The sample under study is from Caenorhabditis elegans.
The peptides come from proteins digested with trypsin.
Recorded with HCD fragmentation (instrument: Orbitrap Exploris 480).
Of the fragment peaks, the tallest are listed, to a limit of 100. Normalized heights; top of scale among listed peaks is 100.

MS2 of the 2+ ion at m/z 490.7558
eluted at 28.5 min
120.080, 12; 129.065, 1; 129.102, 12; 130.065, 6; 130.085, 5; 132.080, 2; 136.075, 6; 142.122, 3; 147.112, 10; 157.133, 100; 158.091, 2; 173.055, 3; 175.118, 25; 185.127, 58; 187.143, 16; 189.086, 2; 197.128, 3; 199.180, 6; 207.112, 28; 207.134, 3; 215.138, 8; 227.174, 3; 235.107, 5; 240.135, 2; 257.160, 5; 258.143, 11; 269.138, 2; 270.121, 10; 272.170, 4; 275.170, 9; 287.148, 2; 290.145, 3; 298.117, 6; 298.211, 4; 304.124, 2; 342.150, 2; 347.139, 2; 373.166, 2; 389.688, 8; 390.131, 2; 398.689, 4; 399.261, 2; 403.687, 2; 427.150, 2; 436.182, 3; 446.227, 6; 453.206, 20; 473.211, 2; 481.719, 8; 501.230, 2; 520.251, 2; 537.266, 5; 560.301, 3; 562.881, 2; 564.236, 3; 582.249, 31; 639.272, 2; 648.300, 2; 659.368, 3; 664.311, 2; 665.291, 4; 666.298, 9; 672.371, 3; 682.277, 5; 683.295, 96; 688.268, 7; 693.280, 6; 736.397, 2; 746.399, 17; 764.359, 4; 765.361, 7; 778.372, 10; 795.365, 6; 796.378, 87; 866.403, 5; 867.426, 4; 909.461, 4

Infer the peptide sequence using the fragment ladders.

The precursor at m/z 490.7558 with charge 2+ has a neutral mass of 979.497 Da.

y ions: C-terminus first, starting mass water plus a proton (19.018):
y1 175.118: +156.100 = R
y2 290.145: +115.027 = D
y3 453.206: +163.061 = Y
y4 582.249: +129.043 = E
y5 683.295: +101.046 = T
y6 796.378: +113.083 = L/I
y7 909.461: +113.083 = L/I
Gap from the last y ion to MH+: 71.04 = A

b ladder, starting at 1.007 for a proton, read from the N-terminus:
b2 185.127: +184.120 = tentatively A + L/I, order unknown
b3 298.211: +113.084 = L/I
b4 399.261: +101.050 = T

ALLTEYDR matches; calculated mass 979.497 Da. The mass differences alone cannot distinguish L from I.

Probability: 0.99
Fragment assignments:
- a2+, 157.133
- y5+, 683.295
- y6+, 796.378
- b2+, 185.127
- y4+, 582.249
- y1+, 175.118
- y3+, 453.206
- int. LT-CO, 187.143
- y6-H2O+, 778.372
- y6-H2O++, 389.688
- int. LT, 215.138
- int. LL-CO, 199.180
- y7-H2O++, 446.227
- Imm-Y, 136.075
- b3+, 298.211
- y5-H2O+, 665.291
- y6++, 398.689
- y7+, 909.461
- y2+, 290.145
- int. LT-H2O, 197.128
- int. LL, 227.174
- y3-NH3+, 436.182
- y4-H2O+, 564.236
- b4+, 399.261
- y5++, 342.150
- y1-NH3+, 158.091